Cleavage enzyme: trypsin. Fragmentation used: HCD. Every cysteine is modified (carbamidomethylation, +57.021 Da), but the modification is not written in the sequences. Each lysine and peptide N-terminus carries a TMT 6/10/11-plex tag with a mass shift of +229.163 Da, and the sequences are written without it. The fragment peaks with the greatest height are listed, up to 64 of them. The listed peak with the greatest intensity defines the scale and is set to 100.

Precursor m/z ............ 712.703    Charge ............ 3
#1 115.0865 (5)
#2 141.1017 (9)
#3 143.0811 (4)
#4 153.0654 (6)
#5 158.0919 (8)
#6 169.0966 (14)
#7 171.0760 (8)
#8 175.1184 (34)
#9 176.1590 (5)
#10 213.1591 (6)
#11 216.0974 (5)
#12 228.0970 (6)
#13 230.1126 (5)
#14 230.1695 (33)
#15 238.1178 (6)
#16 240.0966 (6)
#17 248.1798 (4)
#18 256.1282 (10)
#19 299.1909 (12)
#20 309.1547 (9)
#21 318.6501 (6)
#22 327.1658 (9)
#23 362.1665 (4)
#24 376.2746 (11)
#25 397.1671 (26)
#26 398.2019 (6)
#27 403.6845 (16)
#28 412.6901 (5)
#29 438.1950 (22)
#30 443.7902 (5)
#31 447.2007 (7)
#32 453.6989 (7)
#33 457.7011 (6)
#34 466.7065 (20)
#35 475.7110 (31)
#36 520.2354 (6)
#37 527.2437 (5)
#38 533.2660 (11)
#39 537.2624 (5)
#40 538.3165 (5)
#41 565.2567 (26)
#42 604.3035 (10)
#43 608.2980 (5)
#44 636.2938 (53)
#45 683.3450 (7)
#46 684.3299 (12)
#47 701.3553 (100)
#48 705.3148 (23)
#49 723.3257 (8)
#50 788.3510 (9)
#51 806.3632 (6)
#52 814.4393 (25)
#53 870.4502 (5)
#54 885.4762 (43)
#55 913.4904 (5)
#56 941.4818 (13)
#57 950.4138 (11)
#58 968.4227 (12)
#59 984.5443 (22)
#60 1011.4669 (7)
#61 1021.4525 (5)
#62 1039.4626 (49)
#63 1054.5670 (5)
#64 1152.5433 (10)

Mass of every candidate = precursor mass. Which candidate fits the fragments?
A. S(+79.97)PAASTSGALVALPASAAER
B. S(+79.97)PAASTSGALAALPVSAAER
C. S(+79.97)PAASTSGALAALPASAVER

Which one? A, S(+79.97)PAASTSGALVALPASAAER. Count of matched b and y ions: 14 for A, 10 for B and 9 for C.

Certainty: 99%
Peak annotations: 115.0865 is internal AA-CO; 141.1017 is internal PA-CO; 143.0811 is internal AA; 158.0919 is y(1)-NH3; 169.0966 is internal PA; 175.1184 is y(1); 213.1591 is internal LV; 216.0974 is internal SGA; 230.1126 is internal AAS; 230.1695 is tag ion; 238.1178 is internal PAS-H2O; 256.1282 is internal PAS; 327.1658 is internal PAAS; 397.1671 is b(1); 398.2019 is internal PASAA; 527.2437 is internal PASAAE; 533.2660 is y(5); 537.2624 is a(3); 538.3165 is b(4)-H3PO4; 565.2567 is b(3); 604.3035 is y(6); 608.2980 is a(4); 636.2938 is b(4); 683.3450 is y(7)-H2O; 684.3299 is y(7)-NH3; 701.3553 is y(7); 705.3148 is b(5)-H2O; 723.3257 is b(5); 806.3632 is b(6)-H2O; 814.4393 is y(8); 870.4502 is b(8)-H3PO4; 885.4762 is y(9); 941.4818 is b(9)-H3PO4; 950.4138 is b(8)-H2O; 968.4227 is b(8); 984.5443 is y(10); 1011.4669 is a(9); 1021.4525 is b(9)-H2O; 1039.4626 is b(9); 1054.5670 is b(10)-H3PO4; 1152.5433 is b(10)